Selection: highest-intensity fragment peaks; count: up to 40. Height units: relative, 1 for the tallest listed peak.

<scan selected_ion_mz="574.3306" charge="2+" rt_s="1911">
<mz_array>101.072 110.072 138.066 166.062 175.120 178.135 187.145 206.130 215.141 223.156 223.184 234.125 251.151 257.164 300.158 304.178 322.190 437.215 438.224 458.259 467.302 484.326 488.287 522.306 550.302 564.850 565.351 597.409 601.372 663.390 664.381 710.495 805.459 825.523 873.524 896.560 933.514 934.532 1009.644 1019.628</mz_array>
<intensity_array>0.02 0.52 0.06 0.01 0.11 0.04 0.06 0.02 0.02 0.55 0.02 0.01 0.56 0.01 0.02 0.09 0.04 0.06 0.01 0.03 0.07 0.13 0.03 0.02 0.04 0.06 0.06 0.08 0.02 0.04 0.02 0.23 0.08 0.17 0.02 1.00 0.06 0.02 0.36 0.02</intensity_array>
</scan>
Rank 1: TLQGFIALER (high, 90%)
Mass error: +6.0 ppm | Intensity explained: 9% | Backbone bonds with an ion: 5 of 9 | Protein: Tetratricopeptide TPR_2 repeat protein (DVU_2211, Q729Y6) | Species: Nitratidesulfovibrio vulgaris | Measured neutral mass: 1146.647 Da | Residues the ladder does not order: T1-L2, G4-F5, A7-E9
Fragment matches: imm. Q 101.072, y1 175.120, a2 187.145, b2 215.141, y8-18^2 458.259, y4 488.287, y5 601.372, y7 805.459, y8 933.514
Likely interfering peptide: HLADLLPLVR (2+), giving b2 251.151, b3 322.190, b4 437.215, y4 484.326, b5 550.302, y5 597.409, b6 663.390, y6 710.495, y7 825.523, b8 873.524, y8 896.560, y9 1009.644

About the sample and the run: Organisms in this study: Nitratidesulfovibrio vulgaris str. Hildenborough and Methanococcus maripaludis S2. Experimental condition: material: whole cells; medium: CCMA medium, anaerobic, 37 °C; time: stationary phase. Enzymatic digestion was performed using trypsin. Acquisition: HCD on Orbitrap Exploris 480.